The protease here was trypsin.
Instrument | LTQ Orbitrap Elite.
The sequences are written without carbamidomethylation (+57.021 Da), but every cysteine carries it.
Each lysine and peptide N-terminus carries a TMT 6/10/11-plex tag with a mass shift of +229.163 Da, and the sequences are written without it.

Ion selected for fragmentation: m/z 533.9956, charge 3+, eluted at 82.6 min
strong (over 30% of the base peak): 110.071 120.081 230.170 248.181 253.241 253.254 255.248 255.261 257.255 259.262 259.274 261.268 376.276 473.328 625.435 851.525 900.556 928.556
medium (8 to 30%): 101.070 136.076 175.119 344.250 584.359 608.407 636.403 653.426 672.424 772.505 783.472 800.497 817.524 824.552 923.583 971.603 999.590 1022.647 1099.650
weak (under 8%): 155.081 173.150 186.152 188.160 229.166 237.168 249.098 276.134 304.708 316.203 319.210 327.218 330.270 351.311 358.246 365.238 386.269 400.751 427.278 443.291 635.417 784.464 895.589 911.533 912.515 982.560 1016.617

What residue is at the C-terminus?
Lysine, symbol K.

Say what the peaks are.
376.276 y1; 473.328 y2; 237.168 y2(2+); 672.424 y4; 386.269 b1; 443.291 b2; 653.426 b4; 327.218 b4(2+); 800.497 b5; 400.751 b5(2+); 928.556 b6; 999.590 b7; 584.359 y3-NH3; 635.417 b4-H2O; 636.403 b4-NH3; 783.472 b5-NH3; 911.533 b6-NH3; 982.560 b7-NH3; 625.435 a4; 772.505 a5; 900.556 a6; 971.603 a7; 101.070 immonium Q; 120.081 immonium F; 230.170 cleaved tag

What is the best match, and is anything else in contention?
* RGPIFQAQPK: highly likely